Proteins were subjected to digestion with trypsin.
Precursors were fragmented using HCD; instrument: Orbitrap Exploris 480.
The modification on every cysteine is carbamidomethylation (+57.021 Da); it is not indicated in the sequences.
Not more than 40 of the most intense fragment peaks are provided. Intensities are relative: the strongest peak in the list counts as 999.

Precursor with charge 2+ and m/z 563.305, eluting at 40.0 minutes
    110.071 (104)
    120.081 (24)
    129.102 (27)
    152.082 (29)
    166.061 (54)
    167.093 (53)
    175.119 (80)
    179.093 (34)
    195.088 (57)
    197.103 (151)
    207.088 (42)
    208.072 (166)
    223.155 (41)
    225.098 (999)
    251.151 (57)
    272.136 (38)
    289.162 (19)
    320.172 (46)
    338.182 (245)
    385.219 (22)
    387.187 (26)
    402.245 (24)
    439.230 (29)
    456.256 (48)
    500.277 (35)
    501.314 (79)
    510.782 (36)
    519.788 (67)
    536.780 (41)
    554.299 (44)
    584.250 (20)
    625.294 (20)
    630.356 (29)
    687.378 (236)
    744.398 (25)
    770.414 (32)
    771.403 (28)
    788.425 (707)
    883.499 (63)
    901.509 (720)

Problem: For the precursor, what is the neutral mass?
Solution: From (m/z − 1.00728) × 2 we get 1124.595 Da.

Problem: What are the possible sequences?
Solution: SHLTGEVINR
Estimated probability: 0.99

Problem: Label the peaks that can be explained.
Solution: 110.071 immonium H, 175.119 y1, 197.103 a2, 207.088 b2-H2O, 223.155 int. HL-CO, 225.098 b2, 251.151 int. HL, 272.136 y2-NH3, 289.162 y2, 320.172 b3-H2O, 338.182 b3, 385.219 y3-NH3, 387.187 int. TGEV, 402.245 y3, 439.230 b4, 501.314 y4, 510.782 y9-H2O(2+), 519.788 y9(2+), 554.299 precursor-H2O(2+), 625.294 b6, 630.356 y5, 687.378 y6, 770.414 y7-H2O, 771.403 y7-NH3, 788.425 y7, 883.499 y8-H2O, 901.509 y8